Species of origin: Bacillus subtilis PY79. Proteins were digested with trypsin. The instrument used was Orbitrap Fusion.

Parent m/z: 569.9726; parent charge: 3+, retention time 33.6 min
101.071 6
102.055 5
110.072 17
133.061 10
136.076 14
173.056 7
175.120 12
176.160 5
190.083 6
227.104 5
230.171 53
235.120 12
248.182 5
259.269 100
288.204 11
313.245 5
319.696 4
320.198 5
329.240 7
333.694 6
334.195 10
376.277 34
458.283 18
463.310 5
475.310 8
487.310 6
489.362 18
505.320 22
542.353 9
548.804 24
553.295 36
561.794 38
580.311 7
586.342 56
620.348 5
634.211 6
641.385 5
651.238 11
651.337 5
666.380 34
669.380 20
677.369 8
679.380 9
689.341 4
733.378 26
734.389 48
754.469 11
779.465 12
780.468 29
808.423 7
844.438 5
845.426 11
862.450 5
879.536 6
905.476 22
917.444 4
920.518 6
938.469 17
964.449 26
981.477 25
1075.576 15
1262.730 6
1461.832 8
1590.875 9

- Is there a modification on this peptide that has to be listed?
  The answer is yes: a TMT 6/10/11-plex tag on the N-terminus, oxidation on M4 and a TMT 6/10/11-plex tag on K11.

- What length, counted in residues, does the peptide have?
  11 residues long.

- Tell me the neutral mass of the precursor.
  From (m/z − 1.00728) × 3 we get 1706.896 Da.

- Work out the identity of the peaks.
  y1 +K(+229.16) (376.277); y2 +E (505.320); y3 +D (620.348); y4 +G (677.369); y5 +G (734.389); y6 +Q (862.450); y8++ +M(+15.99)I (561.794); b1 +(+229.16)-V (329.240); b2 +E (458.283); b3 +Q (586.342); b4 +M(+15.99) (733.378); y2-H2O (487.310); y6-H2O (844.438); y6-NH3 (845.426); b4-CH4SO (669.380); Imm-Q (101.071); Imm-E (102.055); tag ion (230.171)

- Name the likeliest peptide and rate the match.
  {"(+229.16)-VEQM(+15.99)IQGGDEK(+229.16)": "firm"}

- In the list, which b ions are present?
  b1, b2, b3 and b4.